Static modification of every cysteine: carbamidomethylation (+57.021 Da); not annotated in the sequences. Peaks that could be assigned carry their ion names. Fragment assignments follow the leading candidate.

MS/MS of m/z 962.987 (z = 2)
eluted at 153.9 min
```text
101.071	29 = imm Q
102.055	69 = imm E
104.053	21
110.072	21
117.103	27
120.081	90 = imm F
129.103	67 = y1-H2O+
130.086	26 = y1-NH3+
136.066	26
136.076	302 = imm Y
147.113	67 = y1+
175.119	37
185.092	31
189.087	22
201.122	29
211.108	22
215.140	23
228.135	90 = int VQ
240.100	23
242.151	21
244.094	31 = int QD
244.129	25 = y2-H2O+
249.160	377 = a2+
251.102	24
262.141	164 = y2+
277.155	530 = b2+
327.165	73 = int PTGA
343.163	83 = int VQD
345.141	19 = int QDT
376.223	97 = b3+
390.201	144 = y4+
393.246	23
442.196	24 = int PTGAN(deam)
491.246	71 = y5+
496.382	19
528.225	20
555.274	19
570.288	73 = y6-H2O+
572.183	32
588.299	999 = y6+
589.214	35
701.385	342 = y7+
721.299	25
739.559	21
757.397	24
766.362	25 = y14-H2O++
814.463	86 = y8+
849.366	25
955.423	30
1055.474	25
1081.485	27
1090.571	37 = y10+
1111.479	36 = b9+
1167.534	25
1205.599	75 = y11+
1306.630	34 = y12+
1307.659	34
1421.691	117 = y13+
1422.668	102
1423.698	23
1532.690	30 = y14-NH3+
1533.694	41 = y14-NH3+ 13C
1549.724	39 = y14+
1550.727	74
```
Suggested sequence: YLVQDTDEFILPTGAN(deam)K
Est. probability: 0.90
Close rivals: none
Modified residues: deamidation on N16
Formula: C87H133N19O30
Calculated monoisotopic mass: 1923.9466 Da
Cleavages seen: 13 of 16
Measured neutral mass: 1923.959 Da

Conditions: Derived from Homo sapiens. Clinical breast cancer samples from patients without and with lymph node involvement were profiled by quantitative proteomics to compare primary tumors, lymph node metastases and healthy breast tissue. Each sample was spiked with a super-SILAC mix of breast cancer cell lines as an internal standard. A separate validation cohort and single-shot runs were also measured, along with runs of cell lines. Sample conditions: strain: MCF7; material: cell line. The proteins underwent trypsin digestion. Method used for fragmentation: HCD.